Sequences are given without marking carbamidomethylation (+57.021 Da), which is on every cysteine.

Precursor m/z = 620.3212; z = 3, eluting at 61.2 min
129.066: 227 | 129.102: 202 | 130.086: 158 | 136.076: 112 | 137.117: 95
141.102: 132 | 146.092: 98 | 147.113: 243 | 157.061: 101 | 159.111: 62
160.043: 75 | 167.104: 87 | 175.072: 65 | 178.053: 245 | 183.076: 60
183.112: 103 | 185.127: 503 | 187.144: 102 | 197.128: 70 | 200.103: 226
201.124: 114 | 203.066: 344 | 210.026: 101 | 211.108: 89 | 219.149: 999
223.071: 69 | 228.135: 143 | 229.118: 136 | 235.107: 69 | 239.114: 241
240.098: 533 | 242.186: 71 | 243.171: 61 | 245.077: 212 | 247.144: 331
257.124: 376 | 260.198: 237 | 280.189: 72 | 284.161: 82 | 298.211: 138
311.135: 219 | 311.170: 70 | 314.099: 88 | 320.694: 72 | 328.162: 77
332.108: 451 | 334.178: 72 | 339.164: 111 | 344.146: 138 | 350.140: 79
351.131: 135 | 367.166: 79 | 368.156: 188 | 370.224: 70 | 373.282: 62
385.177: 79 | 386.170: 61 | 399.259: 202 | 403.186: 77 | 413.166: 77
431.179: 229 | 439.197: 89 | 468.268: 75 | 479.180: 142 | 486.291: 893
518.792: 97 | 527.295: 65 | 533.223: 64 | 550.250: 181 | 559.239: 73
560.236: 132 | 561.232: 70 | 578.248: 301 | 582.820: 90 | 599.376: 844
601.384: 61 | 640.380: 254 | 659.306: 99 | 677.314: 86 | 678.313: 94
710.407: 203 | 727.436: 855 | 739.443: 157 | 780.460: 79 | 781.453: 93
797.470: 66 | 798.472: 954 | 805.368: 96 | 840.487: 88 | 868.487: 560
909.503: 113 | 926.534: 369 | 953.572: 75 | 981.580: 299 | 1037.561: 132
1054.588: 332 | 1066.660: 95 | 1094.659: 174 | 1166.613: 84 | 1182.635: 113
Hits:
1) VFSDEVQQQAQLSTIR[+10.0083]	almost certain
Calculated monoisotopic mass: 1857.9460 Da
Precursor mass error: -2.3 ppm
Intensity explained: 61%
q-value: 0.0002
Source protein: Eukaryotic translation initiation factor 3 subunit L (EIF3L, Q9Y262)
Residues whose order the peaks leave open: V1-F2, D4-E5
Marked peaks: 175.072 internal SD-CO; 183.112 internal LS-H2O; 185.127 y1; 200.103 internal QA; 201.124 internal LS; 203.066 internal SD; 211.108 internal EV-H2O; 219.149 a2; 228.135 internal VQ; 229.118 internal EV; 235.107 internal FS; 245.077 internal DE; 247.144 b2; 257.124 internal QQ; 298.211 y2; 314.099 internal SDE-H2O; 328.162 internal QQA; 332.108 internal SDE; 334.178 b3; 344.146 internal DEV; 399.259 y3; 431.179 internal SDEV; 479.180 internal FSDE; 486.291 y4; 518.792 y9-H2O²⁺; 550.250 a5; 560.236 b5-H2O; 578.248 b5; 582.820 y10-H2O²⁺; 599.376 y5; 659.306 b6-H2O; 677.314 b6; 710.407 y6-NH3; 727.436 y6; 780.460 y7-H2O; 781.453 y7-NH3; 798.472 y7; 805.368 b7; 909.503 y8-NH3; 926.534 y8; 1037.561 y9-NH3; 1054.588 y9; 1182.635 y10

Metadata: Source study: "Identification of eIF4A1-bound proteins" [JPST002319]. The specimen is from Homo sapiens. The study identifies proteins bound to the translation initiation factor eIF4A1 in HEK293 cells. Lysates from unlabelled naive cells and heavy-labelled cells expressing SBP-tagged eIF4A1 were subjected to streptavidin pulldown and pooled for a single SILAC LC-MS/MS analysis. SILAC labelling (light naive, heavy SBP-eIF4A1); streptavidin pulldown from lysates; pulldowns pooled; LC-MS/MS on Q Exactive. Conditions of this sample: strain: HEK293; material: cells; extract: streptavidin pulldown; silac mix: light naive cells vs heavy SBP-tagged eIF4A1-expressing cells. The proteins had been digested by trypsin. Analysis was carried out on Q Exactive.